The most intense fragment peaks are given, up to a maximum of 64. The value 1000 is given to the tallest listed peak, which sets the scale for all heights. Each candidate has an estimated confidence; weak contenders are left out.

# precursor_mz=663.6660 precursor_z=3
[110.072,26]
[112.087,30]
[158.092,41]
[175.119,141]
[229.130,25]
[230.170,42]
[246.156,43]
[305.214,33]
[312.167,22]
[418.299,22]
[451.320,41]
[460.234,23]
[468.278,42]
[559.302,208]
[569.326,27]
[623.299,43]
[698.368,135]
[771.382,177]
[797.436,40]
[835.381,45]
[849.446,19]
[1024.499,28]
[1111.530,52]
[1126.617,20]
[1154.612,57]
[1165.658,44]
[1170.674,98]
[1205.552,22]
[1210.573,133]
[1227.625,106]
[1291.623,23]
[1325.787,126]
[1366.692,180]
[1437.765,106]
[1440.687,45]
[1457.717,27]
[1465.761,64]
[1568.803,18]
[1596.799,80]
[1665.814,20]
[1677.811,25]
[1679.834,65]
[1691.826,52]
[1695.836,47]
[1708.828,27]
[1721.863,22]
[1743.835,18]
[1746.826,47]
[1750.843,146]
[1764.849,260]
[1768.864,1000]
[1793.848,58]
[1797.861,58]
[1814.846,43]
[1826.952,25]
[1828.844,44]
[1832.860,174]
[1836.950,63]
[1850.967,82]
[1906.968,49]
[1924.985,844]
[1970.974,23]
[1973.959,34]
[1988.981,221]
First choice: [TMTpro]-YTEVSNRPDVMM[Oxidation]AR
How sure: 0.55
Runners-up: [TMTpro]-YTEVSNRPDVM[Oxidation]MAR 0.40
The fragments leave the site open.
Source protein: Nebulette isoform X1 (NEBL, A0A9F2NVJ8)
Residues: 172-185
Observed mass: 1987.976 Da
Identified fragments, assuming the first: y(1) at 175.119, y(2) at 246.156, y(5) at 623.299, y(7) at 835.381, y(11) at 1291.623, b(1) at 468.278, b(2) at 569.326, b(3) at 698.368, b(4) at 797.436, b(7) at 1154.612, b(9) at 1366.692, b(10) at 1465.761, b(11) at 1596.799, b(12) at 1743.835, y(1)-NH3 at 158.092, y(2)-NH3 at 229.130, y(4)-CH4SO at 460.234, y(5)-CH4SO at 559.302, y(7)-CH4SO at 771.382, y(11)-CH4SO at 1227.625, y(13)-CH4SO at 1457.717, b(12)-CH4SO at 1679.834, b(13)-NH3 at 1797.861, a(7) at 1126.617, a(10) at 1437.765, a(11) at 1568.803, precursor at 1988.981, R-NH3 immonium at 112.087, intact tag at 305.214

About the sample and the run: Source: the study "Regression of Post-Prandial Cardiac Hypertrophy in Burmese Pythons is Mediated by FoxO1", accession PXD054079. The sample was taken from Python bivittatus. Conditions of this sample: material: heart ventricle tissue; mixed: pooled feeding timepoints (TMT multiplex). Protein digestion was performed with trypsin. Acquisition instrument: Q Exactive HF-X. Fragments with a clear isotope pattern were recalculated as singly charged ions.